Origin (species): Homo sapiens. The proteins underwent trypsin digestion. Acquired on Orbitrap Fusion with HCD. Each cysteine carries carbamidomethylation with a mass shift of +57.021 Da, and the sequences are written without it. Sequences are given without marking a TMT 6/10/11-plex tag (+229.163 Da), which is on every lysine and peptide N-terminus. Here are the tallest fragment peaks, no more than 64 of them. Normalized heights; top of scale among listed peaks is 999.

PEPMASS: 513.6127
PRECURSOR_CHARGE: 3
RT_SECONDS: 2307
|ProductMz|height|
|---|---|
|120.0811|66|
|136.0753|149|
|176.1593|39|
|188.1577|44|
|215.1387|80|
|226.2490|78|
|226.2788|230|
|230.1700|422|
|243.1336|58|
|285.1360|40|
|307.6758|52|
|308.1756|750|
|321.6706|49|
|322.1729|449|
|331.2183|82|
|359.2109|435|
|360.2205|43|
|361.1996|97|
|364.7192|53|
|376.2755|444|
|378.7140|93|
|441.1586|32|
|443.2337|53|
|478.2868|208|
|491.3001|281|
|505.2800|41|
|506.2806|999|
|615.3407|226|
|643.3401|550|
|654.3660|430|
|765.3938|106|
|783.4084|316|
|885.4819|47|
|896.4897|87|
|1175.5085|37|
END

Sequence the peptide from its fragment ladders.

Precursor m/z = 513.6127, charge = 3+, neutral mass = 1537.816 Da.

Start at 19.018 (water plus a proton) and follow the y series from the C-terminus:
y1 376.2755: +357.2577 = K(+229.16)
y2 491.3001: +115.0246 = D
y3 654.3660: +163.0659 = Y
y4 783.4084: +129.0424 = E
y5 896.4897: +113.0813 = L/I
Last y ion to whole peptide (MH+): 642.33 = a gap (residues unknown)

b ions, from the N-terminus, starting at a proton (1.007):
b1 359.2109: +358.2036 = E with the terminal +229.16
b2 506.2806: +147.0697 = F
b3 643.3401: +137.0595 = H

EFHLEYDK is the matched peptide, and its calculated mass is 1537.818 Da. The steps do not tell L from I, so the letters chosen there are not shown by the ladders.

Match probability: 99%
Peak identities:
| m/z | ion |
|---|---|
| 376.28 | y1 |
| 491.30 | y2 |
| 654.37 | y3 |
| 783.41 | y4 |
| 896.49 | y5 |
| 359.21 | b1 |
| 506.28 | b2 |
| 643.34 | b3 |
| 322.17 | b3^2 |
| 378.71 | b4^2 |
| 443.23 | b5^2 |
| 765.39 | y4-18 |
| 331.22 | a1 |
| 478.29 | a2 |
| 615.34 | a3 |
| 215.14 | int(LE-28) |
| 243.13 | int(LE) |
| 285.14 | int(FH) |
| 120.08 | Imm-F |
| 136.08 | Imm-Y |
| 230.17 | cleaved tag |